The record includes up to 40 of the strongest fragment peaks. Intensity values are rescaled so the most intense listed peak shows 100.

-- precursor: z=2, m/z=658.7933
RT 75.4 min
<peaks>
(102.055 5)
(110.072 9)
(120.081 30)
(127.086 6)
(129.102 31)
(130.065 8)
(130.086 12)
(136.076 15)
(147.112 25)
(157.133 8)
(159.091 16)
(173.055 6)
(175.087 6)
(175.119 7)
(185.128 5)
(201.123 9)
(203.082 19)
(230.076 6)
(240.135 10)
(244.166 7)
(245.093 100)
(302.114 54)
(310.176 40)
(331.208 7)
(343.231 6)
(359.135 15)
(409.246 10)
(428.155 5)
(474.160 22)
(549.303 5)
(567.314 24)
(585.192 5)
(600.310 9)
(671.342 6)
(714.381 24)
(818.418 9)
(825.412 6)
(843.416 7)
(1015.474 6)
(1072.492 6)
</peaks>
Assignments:
  147.112 y1+
  310.176 y2+
  409.246 y3+
  567.314 y5+
  714.381 y6+
  843.416 y7+
  1015.474 y9+
  1072.492 y10+
  245.093 b2+
  302.114 b3+
  359.135 b4+
  474.160 b5+
  129.102 y1-H2O+
  130.086 y1-NH3+
  549.303 y5-H2O+
  825.412 y7-H2O+
  585.192 b6-H2O+
  173.055 internal GD
  201.123 internal TV
  230.076 internal GGD
  102.055 E immonium
  120.081 F immonium
  136.076 Y immonium
First choice: FN[-17.0265]GGDEFGTVYK [75%]; alternatively none of these [25%]
Precursor neutral mass: 1315.572 Da

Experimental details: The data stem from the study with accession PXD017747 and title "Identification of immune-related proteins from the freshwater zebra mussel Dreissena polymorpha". Sample source (organism): Dreissena polymorpha. Digestion enzyme: trypsin. Data acquired on Q Exactive HF.